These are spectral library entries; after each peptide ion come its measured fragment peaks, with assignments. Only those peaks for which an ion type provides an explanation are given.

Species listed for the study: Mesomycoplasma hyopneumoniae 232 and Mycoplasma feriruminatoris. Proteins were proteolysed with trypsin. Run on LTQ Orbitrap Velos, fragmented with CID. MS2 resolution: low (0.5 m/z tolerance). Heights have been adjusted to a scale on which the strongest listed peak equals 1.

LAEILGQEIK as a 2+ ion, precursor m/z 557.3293
574.36  1.000 "y5"
687.46  0.578 "y6"
427.25  0.338 "b4"
314.17  0.248 "b3"
929.58  0.234 "y8"
800.53  0.211 "y7"
575.33  0.186 "y5 13C"
512.33  0.167 "a5"
688.48  0.158 "y6 13C"
522.28  0.119 "b5-H2O"
399.26  0.110 "a4"
930.58  0.102 "y8 13C"
517.33  0.091 "y4"
185.12  0.084 "b2"
967.59  0.070 "b9"
389.26  0.064 "y3"
801.54  0.058 "y7 13C"
428.32  0.053 "b4 13C"
854.52  0.039 "b8"
344.27  0.038 "y6 2+"
409.28  0.038 "b4-H2O"
968.62  0.037 "b9 13C"
260.19  0.033 "y2"
1000.70  0.033 "y9"
371.26  0.030 "y3-H2O"
Confidence in the match: 0.99

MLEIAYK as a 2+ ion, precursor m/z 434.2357
623.33  1.000 "y5"
736.39  0.374 "y6"
217.10  0.352 "a2"
624.32  0.194 "y5 13C"
494.28  0.163 "y4"
245.09  0.159 "b2"
737.46  0.110 "y6 13C"
374.04  0.082 "b3"
381.19  0.068 "y3"
495.36  0.033 "y4 13C"
310.14  0.032 "y2"
605.32  0.028 "y5-H2O"
558.31  0.014 "b5"
487.28  0.013 "b4"
147.11  0.011 "y1"
Confidence in the match: 0.99